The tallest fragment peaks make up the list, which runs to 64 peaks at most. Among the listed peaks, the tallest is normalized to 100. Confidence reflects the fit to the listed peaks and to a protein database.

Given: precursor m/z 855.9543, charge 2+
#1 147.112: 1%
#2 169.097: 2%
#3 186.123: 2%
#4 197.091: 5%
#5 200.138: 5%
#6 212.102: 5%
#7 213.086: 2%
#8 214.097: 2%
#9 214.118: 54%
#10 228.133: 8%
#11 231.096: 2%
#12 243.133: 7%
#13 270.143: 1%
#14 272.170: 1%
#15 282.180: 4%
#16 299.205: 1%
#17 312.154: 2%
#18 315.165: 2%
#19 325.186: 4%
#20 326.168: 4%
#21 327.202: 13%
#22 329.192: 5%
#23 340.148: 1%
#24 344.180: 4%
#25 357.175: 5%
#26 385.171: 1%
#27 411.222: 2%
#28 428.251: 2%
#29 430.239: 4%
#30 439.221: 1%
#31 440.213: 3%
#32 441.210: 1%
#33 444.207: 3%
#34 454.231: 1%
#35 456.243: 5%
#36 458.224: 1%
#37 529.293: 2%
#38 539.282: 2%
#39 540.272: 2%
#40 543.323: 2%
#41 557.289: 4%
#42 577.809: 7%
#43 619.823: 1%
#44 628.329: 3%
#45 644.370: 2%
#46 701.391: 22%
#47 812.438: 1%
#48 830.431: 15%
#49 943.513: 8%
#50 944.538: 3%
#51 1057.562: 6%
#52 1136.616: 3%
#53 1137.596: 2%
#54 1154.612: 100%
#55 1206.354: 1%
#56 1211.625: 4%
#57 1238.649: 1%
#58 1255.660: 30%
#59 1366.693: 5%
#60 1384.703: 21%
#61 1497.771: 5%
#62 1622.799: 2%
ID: VNIETPNLEGTLTGPR - 0.99
Modified residues: none
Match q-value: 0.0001
From protein: AHNAK nucleoprotein (AHNAK, A0A5F7ZZ82)
Taxon: Macaca mulatta
Residues the ladder does not order: V1-N2, P15-R16
Fragment assignments: 186.123 a2 | 197.091 b2-NH3 | 200.138 int NI-CO | 212.102 int PN | 213.086 int ET-H2O | 214.118 b2 | 228.133 int NI | 231.096 int ET | 243.133 int IE | 272.170 y2 | 299.205 a3 | 325.186 int PNL | 326.168 int IET-H2O | 327.202 b3 | 329.192 y3 | 344.180 int IET | 357.175 int NIE | 428.251 a4 | 430.239 y4 | 439.221 b4-NH3 | 454.231 int PNLE | 456.243 b4 | 458.224 int NIET | 529.293 a5 | 539.282 b5-H2O | 543.323 y5 | 557.289 b5 | 577.809 y11++ | 619.823 y12-NH3++ | 628.329 y12++ | 644.370 y6 | 701.391 y7 | 830.431 y8 | 943.513 y9 | 1057.562 y10 | 1137.596 y11-NH3 | 1154.612 y11 | 1255.660 y12 | 1366.693 y13-H2O | 1384.703 y13 | 1497.771 y14

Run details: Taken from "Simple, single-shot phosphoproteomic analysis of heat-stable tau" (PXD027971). Species listed for the study: Macaca mulatta and Rattus norvegicus. Sample details: material: dorsolateral prefrontal cortex; time: 7 years of age; age group: young; extract: heat-stable fraction, total lysate (unenriched). Digest: trypsin. Acquisition instrument: Q Exactive.